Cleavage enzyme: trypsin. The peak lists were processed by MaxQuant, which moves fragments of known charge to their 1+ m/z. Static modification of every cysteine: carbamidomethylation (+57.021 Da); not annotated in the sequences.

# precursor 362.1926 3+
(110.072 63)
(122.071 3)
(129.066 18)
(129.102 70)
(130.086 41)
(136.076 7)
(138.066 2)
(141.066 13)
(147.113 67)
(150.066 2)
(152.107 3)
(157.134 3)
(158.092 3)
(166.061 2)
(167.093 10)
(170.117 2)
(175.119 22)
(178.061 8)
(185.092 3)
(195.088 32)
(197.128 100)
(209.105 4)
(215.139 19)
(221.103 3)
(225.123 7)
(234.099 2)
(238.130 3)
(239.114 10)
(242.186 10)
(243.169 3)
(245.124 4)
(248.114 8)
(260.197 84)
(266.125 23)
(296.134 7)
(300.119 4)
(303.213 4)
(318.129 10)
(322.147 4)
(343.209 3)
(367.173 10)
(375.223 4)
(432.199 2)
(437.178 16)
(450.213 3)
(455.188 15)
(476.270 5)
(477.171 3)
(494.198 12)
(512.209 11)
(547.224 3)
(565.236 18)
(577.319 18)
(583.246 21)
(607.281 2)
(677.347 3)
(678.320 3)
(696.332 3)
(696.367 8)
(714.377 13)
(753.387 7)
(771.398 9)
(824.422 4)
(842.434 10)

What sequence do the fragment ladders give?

Since the precursor at m/z 362.1926 has charge 3+, its neutral mass is 1083.556 Da.

y ions, from the C-terminus, starting at water plus a proton (19.018):
y1 147.113: +128.095 = K
y2 260.197: +113.084 = L/I
y3 375.223: +115.026 = D
y4 476.270: +101.047 = T
y5 577.319: +101.049 = T
y6 714.377: +137.058 = H
y7 771.398: +57.021 = G
y8 842.434: +71.036 = A
Between the last y ion and the whole peptide (MH+): 242.13 = a gap, perhaps E + L/I, or K + N

What the steps support is <gap 242.13>AGHTTDLK; they leave the rest open. Leu and Ile weigh the same, so both are written L.

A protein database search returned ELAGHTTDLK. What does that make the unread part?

- EL: calculated 242.127, observed 242.13
The peptide's calculated mass is 1083.556 Da.

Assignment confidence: 99%
Fragment matches: 110.072 is immonium H, 129.066 is AG internal, 129.102 is y(1)-H2O, 130.086 is y(1)-NH3, 147.113 is y(1), 167.093 is GH-CO internal, 195.088 is GH internal, 215.139 is a(2), 221.103 is HT-H2O internal, 225.123 is b(2)-H2O, 239.114 is HT internal, 242.186 is y(2)-H2O, 243.169 is y(2)-NH3, 260.197 is y(2), 266.125 is AGH internal, 296.134 is GHT internal, 300.119 is TTD-H2O internal, 318.129 is TTD internal, 367.173 is AGHT internal, 375.223 is y(3), 455.188 is HTTD internal, 476.270 is y(4), 577.319 is y(5), 696.367 is y(6)-H2O, 714.377 is y(6), 753.387 is y(7)-H2O, 771.398 is y(7), 824.422 is y(8)-H2O, 842.434 is y(8)